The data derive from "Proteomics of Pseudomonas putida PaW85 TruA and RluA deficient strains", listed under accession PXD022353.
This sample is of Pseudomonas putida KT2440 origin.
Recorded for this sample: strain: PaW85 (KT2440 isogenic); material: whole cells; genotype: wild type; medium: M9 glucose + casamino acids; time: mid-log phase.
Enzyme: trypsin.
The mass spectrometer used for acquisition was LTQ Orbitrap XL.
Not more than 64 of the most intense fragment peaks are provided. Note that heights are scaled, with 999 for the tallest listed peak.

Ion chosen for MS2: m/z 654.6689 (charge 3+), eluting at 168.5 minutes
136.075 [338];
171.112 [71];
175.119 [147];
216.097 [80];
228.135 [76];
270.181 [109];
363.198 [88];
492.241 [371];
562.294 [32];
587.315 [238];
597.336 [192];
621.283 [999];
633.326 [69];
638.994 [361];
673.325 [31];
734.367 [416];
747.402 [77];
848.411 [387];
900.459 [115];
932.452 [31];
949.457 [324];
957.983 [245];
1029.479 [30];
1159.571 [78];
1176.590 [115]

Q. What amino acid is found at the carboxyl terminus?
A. Residue: arginine (R).

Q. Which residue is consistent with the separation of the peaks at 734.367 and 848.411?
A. Taking the difference yields 114.044, in agreement with asparagine (N), residue mass 114.043.

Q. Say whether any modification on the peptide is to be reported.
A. No modification to report.

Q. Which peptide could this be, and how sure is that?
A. {"IGVAMGSGIGGLTNIEETSR": 0.99}

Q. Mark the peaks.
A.
- b2, 171.112
- y1, 175.119
- internal-TN, 216.097
- internal-NI, 228.135
- b3, 270.181
- y3, 363.198
- y4, 492.241
- y5, 621.283
- y6, 734.367
- y7, 848.411
- b11, 900.459
- y8, 949.457
- y11, 1176.590

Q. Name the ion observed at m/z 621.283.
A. The ion observed at m/z 621.283 is y5. It represents the last 5 residues (EETSR), charge 1+.